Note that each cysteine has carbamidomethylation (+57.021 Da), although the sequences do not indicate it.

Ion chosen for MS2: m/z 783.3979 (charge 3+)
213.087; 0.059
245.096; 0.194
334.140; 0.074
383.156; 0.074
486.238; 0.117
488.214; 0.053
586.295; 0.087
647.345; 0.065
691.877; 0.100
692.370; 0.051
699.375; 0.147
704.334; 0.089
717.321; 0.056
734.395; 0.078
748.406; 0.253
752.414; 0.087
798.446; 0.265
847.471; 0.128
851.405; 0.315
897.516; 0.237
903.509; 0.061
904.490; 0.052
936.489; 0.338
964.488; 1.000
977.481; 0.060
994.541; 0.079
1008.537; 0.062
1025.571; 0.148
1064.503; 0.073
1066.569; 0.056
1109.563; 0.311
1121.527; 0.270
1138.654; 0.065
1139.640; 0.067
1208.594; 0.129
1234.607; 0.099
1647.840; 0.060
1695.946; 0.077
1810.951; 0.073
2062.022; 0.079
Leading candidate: LPHGVFTPDFQDFVTNCLIK
Chance of being right: 0.90
Modified residues: only the fixed ones | Elemental formula: C109H162N26O30S | Calculated mass: 2347.1671 Da | Share of listed intensity explained: 49% | Bonds covered: 7 of 19 | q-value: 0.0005 | Protein: Dual specificity mitogen-activated protein kinase kinase 2 (map2k2b, A9JRF0) | Protein positions: 328-347 | Observed mass: 2347.172 Da | Order not shown by the fragments: L1-T7, P8-D9, F10-Q11, N16-K20
Fragment matches: 213.087 [internal PD], 488.214 [internal PDFQ], 647.345 [y5], 734.395 [b7-H2O], 748.406 [y6], 752.414 [b7], 847.471 [y7], 851.405 [b15^2], 936.489 [a9], 964.488 [b9], 994.541 [y8], 1109.563 [y9]

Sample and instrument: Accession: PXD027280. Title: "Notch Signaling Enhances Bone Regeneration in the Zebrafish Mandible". The material is from Danio rerio. Sample conditions: material: regenerating mandible tissue. The protease here was trypsin. MS/MS acquired on Q Exactive HF. Fragments with a clear isotope pattern were recalculated as singly charged ions.